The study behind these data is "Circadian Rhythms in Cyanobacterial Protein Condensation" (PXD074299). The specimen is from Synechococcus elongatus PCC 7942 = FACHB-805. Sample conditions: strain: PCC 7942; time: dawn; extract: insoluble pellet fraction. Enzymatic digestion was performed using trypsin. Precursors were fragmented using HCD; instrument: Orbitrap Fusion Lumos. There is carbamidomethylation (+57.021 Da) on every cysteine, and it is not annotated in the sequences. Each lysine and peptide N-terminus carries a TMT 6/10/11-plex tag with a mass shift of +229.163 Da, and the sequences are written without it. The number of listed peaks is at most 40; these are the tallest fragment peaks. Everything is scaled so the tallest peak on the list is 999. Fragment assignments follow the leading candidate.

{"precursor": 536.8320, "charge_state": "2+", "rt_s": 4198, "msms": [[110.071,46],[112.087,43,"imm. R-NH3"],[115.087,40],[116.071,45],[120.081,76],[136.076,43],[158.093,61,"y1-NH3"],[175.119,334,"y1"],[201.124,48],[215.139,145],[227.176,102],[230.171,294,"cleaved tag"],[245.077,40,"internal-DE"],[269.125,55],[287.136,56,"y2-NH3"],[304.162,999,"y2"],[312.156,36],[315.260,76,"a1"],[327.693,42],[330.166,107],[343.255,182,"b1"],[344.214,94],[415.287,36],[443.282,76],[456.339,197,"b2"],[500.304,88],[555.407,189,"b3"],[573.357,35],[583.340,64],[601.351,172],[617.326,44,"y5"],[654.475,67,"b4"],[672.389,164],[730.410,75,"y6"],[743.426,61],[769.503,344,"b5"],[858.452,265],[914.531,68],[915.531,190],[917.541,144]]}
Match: LLVVDER
Conf.: almost certain
Modifications: only the fixed ones; Elemental formula: C45[13C]4H86N11[15N]O14; Calculated mass: 1071.6491 Da; Intensity explained: 57%; Backbone bonds with an ion: 6 of 6; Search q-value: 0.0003